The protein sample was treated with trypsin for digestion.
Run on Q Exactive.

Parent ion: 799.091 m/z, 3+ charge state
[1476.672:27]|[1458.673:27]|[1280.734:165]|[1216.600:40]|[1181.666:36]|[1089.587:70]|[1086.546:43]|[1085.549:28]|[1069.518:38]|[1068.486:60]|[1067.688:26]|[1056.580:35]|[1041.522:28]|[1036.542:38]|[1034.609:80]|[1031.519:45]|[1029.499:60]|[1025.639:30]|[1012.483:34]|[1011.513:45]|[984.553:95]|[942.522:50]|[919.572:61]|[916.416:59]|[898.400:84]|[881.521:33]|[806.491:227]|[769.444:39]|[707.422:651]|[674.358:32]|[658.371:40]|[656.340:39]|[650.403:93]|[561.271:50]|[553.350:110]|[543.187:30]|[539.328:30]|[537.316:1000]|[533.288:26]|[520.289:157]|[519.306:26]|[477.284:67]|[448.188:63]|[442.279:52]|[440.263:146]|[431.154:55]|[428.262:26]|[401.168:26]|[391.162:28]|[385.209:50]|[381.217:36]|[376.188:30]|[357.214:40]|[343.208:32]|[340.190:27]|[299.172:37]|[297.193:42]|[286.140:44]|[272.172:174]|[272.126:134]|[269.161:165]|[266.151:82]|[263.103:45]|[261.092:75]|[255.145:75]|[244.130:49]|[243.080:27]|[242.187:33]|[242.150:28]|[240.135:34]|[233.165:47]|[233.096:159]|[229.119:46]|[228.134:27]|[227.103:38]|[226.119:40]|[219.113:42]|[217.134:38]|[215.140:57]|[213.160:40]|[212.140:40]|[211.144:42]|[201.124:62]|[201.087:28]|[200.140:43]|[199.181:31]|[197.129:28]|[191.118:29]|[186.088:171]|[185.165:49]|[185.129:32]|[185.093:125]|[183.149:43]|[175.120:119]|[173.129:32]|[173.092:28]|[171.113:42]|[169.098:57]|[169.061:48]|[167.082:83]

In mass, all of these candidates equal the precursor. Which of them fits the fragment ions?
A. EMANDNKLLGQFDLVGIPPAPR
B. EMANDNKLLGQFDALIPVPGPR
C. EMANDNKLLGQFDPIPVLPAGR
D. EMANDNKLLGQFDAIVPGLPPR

Answer: A
Matched b and y ions stand at 17 for A, 10 for B, 9 for C and 11 for D.

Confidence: high
Peak labels:
| m/z | ion |
|---|---|
| 169.098 | internal PA |
| 171.113 | internal LG |
| 175.120 | y1 |
| 183.149 | internal IP-CO |
| 185.165 | internal LV-CO |
| 186.088 | internal AN |
| 201.124 | internal DL-CO |
| 211.144 | internal IP |
| 213.160 | internal LV |
| 229.119 | internal DL |
| 233.096 | a2 |
| 242.187 | internal KL |
| 243.080 | b2-H2O |
| 255.145 | y2-NH3 |
| 261.092 | b2 |
| 263.103 | internal FD |
| 266.151 | internal PPA |
| 269.161 | y5++ |
| 272.172 | y2 |
| 299.172 | internal LGQ |
| 343.208 | y3 |
| 376.188 | internal FDL |
| 385.209 | internal DLVG |
| 391.162 | internal QFD |
| 440.263 | y4 |
| 520.289 | y5-NH3 |
| 537.316 | y5 |
| 543.187 | b5-H2O |
| 650.403 | y6 |
| 707.422 | y7 |
| 806.491 | y8 |
| 898.400 | b8-H2O |
| 916.416 | b8 |
| 919.572 | y9 |
| 1011.513 | b9-H2O |
| 1012.483 | b9-NH3 |
| 1029.499 | b9 |
| 1034.609 | y10 |
| 1069.518 | b10-NH3 |
| 1086.546 | b10 |
| 1181.666 | y11 |
| 1458.673 | b13-H2O |
| 1476.672 | b13 |